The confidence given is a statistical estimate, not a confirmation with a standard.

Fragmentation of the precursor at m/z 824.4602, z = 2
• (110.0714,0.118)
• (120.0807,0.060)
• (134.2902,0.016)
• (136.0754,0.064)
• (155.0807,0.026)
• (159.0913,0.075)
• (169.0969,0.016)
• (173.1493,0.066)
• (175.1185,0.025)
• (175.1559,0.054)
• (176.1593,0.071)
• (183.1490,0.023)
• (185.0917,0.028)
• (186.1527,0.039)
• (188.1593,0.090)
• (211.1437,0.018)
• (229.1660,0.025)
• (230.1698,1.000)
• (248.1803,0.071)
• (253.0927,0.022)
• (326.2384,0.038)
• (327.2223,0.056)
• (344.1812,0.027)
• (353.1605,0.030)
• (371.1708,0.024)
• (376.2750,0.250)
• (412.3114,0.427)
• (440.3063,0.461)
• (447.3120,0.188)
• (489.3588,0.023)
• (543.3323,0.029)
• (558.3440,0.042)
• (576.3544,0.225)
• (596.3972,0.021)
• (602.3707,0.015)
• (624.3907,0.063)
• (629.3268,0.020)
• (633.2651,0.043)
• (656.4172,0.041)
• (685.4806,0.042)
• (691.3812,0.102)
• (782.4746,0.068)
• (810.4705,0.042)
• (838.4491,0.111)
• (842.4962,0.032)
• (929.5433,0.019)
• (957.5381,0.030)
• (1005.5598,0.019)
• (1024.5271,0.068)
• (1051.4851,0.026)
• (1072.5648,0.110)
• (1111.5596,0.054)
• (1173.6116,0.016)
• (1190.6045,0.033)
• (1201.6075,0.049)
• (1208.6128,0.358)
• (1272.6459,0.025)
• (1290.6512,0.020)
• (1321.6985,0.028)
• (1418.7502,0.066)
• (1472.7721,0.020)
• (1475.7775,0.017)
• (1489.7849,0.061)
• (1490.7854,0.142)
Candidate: [+229.1629]-PLPSWFDEAK[+229.1629] - confident
Mods: a TMT 6/10/11-plex tag on the N-terminus and a TMT 6/10/11-plex tag on K10
Elemental formula: C73[13C]8H120N14[15N]2O20
Theoretical neutral mass: 1646.9074 Da
Explained intensity: 76%
Protein: Tissue alpha-L-fucosidase (Fuca1, Q99LJ1)
Protein's organism: Mus musculus
Precursor neutral mass: 1646.906 Da
Order not fixed by the main ion series: none
Fragment assignments: 376.2750 [y_1] | 447.3120 [y_2] | 576.3544 [y_3] | 691.3812 [y_4] | 838.4491 [y_5] | 1024.5271 [y_6] | 1111.5596 [y_7] | 1208.6128 [y_8] | 1321.6985 [y_9] | 327.2223 [b_1] | 440.3063 [b_2] | 624.3907 [b_4] | 810.4705 [b_5] | 957.5381 [b_6] | 1072.5648 [b_7] | 1201.6075 [b_8] | 1272.6459 [b_9] | 558.3440 [y_3-H2O] | 1190.6045 [y_8-H2O] | 412.3114 [a_2] | 596.3972 [a_4] | 782.4746 [a_5] | 929.5433 [a_6] | 1173.6116 [a_8] | 183.1490 [internal LP-CO] | 185.0917 [internal PS] | 211.1437 [internal LP] | 353.1605 [internal PSW-H2O] | 371.1708 [internal PSW] | 633.2651 [internal PSWFD] | 120.0807 [F immonium] | 159.0913 [W immonium] | 230.1698 [cleaved tag]

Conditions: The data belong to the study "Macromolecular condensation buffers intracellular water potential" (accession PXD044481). Derived from Mus musculus. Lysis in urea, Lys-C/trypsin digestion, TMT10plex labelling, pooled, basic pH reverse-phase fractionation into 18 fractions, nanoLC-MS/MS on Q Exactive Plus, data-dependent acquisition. Recorded for this sample: material: primary lung fibroblasts; tmt channels: control, hypoosmotic, hyperosmotic, low temperature, high temperature (duplicates) mixed in one run. The peptides result from digestion with trypsin. Which fragmentation method? HCD.